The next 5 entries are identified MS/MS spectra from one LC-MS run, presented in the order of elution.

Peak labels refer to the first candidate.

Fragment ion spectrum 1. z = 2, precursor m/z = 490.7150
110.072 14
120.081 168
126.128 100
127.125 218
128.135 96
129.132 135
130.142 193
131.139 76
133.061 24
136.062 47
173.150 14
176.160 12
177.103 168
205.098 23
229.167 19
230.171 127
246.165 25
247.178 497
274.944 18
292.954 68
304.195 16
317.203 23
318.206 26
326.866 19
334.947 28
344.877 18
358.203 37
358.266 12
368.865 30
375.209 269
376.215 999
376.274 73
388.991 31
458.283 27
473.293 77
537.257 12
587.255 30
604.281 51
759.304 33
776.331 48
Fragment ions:
y1 133.061
y7 604.281
y9 776.331
b2 205.098
y7-NH3 587.255
y9-NH3 759.304
a2 177.103
F immonium 120.081
Proposed peptide: GFGDSRGGGGN - 90%
Error: +4.8 ppm
Source protein: Heterogeneous nuclear ribonucleoproteins A2/B1 (HNRNPA2B1, P22626)
Position in protein: 208-218

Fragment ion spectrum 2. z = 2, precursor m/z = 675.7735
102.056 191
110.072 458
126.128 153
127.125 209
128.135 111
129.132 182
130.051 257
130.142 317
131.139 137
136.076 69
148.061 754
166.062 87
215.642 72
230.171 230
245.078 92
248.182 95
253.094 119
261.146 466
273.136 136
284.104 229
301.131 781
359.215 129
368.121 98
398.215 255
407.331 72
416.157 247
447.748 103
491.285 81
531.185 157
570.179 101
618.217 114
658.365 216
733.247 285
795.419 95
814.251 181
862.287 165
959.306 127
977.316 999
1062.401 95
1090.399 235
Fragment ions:
y1 148.061
y2 261.146
b2 301.131
b3 416.157
b4 531.185
b5 618.217
b6 733.247
b7 862.287
b8 977.316
b9 1090.399
y1-H2O 130.051
b8-H2O 959.306
a2 273.136
a9 1062.401
internal DE 245.078
internal HD 253.094
internal HDD 368.121
E immonium 102.056
H immonium 110.072
Y immonium 136.076
Proposed peptide: YHDDSDEDLLE - 99%
Error: +4.8 ppm
Source protein: Sortilin (SORT1, Q99523)
Position in protein: 821-831

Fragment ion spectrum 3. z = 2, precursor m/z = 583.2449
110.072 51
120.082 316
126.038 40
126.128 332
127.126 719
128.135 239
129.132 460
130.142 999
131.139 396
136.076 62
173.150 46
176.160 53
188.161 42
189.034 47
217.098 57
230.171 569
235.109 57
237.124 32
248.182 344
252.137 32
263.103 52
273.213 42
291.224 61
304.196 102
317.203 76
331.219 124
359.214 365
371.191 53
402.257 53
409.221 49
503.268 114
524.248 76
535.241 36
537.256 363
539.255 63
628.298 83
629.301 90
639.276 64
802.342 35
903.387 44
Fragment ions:
y3 409.221
y4 524.248
y5 639.276
y6 802.342
y7 903.387
b2 263.103
a2 235.109
F immonium 120.082
Y immonium 136.076
Proposed peptide: FDTYDDRAY - 90%
Error: +2.5 ppm
Source protein: Eukaryotic translation initiation factor 4H (EIF4H, Q15056)
Position in protein: 4-12

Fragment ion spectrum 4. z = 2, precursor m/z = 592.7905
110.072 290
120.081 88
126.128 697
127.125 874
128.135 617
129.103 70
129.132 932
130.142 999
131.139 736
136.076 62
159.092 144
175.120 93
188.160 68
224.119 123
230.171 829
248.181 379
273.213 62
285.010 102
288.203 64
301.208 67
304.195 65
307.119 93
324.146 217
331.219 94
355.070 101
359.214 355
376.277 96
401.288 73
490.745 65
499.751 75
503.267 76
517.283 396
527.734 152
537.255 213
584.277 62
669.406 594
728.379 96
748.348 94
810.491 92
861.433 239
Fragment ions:
y2 288.203
y3 401.288
y7 861.433
y8²⁺ 499.751
b2 324.146
y8-H2O²⁺ 490.745
precursor-NH3²⁺ 584.277
H immonium 110.072
W immonium 159.092
Proposed peptide: WHSEDEIRI - 90%
Error: +3.6 ppm
Source protein: Nuclear RNA export factor 2 (NXF2, Q9GZY0)
Position in protein: 91-99

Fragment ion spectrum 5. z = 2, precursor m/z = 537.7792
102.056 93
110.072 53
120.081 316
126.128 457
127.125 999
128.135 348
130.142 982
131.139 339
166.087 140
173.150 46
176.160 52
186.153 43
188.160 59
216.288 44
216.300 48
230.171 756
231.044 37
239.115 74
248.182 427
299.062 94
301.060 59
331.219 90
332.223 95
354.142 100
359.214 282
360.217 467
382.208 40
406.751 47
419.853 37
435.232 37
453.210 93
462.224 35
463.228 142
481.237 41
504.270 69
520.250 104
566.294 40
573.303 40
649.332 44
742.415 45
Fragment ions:
y1 166.087
b2 239.115
b3 354.142
b4 453.210
b5 566.294
b6-H2O 649.332
E immonium 102.056
H immonium 110.072
F immonium 120.081
Proposed peptide: THDVLTELF - 90%
Error: +4.2 ppm
Source protein: Transient receptor potential cation channel subfamily M member 8 (TRPM8, Q7Z2W7)
Position in protein: 489-497

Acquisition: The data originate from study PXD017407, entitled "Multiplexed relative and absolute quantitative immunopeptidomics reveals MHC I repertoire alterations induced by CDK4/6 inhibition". Material from Homo sapiens was analysed. Recorded for this sample: strain: SK-MEL-2; material: cultured cells; extract: MHC class I immunoprecipitated peptides. Take into account that no protease digestion was applied to these peptides. Mass spectrometer: Q Exactive HF. Fragmentation method: HCD.